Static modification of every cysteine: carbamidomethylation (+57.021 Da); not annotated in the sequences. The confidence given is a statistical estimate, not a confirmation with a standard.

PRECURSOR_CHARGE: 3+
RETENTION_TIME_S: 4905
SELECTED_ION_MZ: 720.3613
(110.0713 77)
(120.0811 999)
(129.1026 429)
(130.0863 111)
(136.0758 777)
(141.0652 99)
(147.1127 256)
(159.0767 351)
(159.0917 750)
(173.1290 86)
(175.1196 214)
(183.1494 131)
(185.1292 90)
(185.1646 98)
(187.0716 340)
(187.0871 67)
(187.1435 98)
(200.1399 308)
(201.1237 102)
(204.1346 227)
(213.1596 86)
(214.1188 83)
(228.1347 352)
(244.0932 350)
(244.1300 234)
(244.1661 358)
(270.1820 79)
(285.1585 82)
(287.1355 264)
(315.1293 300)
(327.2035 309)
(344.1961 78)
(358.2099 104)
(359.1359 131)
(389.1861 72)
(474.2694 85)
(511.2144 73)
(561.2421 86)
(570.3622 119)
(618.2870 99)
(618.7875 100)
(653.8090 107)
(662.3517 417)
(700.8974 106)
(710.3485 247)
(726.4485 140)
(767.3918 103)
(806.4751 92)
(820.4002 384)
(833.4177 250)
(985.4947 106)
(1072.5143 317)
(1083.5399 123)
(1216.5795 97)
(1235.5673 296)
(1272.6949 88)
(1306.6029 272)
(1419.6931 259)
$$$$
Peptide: GEGAVNLVLAYSGEHPDFVGK (99%)
Formula: C97H147N25O31
Monoisotopic mass: 2158.0695 Da
Error: -3.4 ppm
Bonds covered: 10 of 20
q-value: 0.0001
Source protein: Inositol-pentakisphosphate 2-kinase (A0A3Q7GB18)
Assignments:
147.11 → y1
204.13 → y2
662.35 → y6
1072.51 → y10
1235.57 → y11
618.29 → y11 2+
1306.60 → y12
653.81 → y12 2+
1419.69 → y13
710.35 → y13 2+
187.07 → b2
244.09 → b3
315.13 → b4
129.10 → y1-H2O
130.09 → y1-NH3
511.21 → b6-NH3
159.08 → a2
287.14 → a4
185.13 → internal LA
185.16 → internal LV-CO
200.14 → internal NL-CO
213.16 → internal LV
214.12 → internal VN
228.13 → internal NL
285.16 → internal AVN
327.20 → internal VNL
110.07 → imm H
120.08 → imm F
136.08 → imm Y
618.79 → y11 2+ isotope

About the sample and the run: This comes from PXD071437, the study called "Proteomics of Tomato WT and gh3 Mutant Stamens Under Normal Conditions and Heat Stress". Sample origin: Solanum lycopersicum. Sample conditions: strain: Micro-Tom; material: stamens from 10 mm floral buds. Digestion was done with trypsin. Instrument used: Q Exactive.